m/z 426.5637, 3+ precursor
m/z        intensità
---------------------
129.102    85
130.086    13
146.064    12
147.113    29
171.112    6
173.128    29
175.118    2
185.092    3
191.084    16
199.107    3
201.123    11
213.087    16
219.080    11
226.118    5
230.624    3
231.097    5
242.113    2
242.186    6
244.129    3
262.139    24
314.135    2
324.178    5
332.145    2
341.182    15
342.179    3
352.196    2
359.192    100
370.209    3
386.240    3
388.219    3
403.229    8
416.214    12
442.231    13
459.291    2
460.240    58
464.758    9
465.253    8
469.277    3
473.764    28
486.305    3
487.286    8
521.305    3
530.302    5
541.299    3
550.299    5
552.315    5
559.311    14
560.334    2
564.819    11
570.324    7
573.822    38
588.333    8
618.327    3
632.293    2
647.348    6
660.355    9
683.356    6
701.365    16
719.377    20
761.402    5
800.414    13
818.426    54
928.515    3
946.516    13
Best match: MSLKGTTVTPDK
Estimated confidence: 0.99
Molecular formula: C54H96N14O19S; Precursor error: -0.3 ppm; Share of listed intensity explained: 86%; Bonds covered: 11 of 11; Organism: Homo sapiens; Precursor neutral mass: 1276.669 Da; Stretches of unproven order: none
Peak identities: 147.113 (y1) | 262.139 (y2) | 359.192 (y3) | 460.240 (y4) | 230.624 (y4(2+)) | 559.311 (y5) | 660.355 (y6) | 761.402 (y7) | 818.426 (y8) | 946.516 (y9) | 473.764 (y9(2+)) | 530.302 (y10(2+)) | 573.822 (y11(2+)) | 219.080 (b2) | 618.327 (b6) | 719.377 (b7) | 129.102 (y1-18) | 130.086 (y1-17) | 244.129 (y2-18) | 341.182 (y3-18) | 442.231 (y4-18) | 541.299 (y5-18) | 800.414 (y8-18) | 928.515 (y9-18) | 464.758 (y9-18(2+)) | 465.253 (y9-17(2+)) | 521.305 (y10-18(2+)) | 564.819 (y11-18(2+)) | 701.365 (b7-18) | 191.084 (a2) | 171.112 (int TP-28) | 173.128 (int SL-28) | 185.092 (int PD-28) | 199.107 (int TP) | 201.123 (int SL) | 213.087 (int PD) | 242.186 (int LK) | 314.135 (int TPD) | 386.240 (int SLKG) | 388.219 (int KGTT)

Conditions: Sample: Homo sapiens. Digestion protease: trypsin. The peptide ions were fragmented by HCD.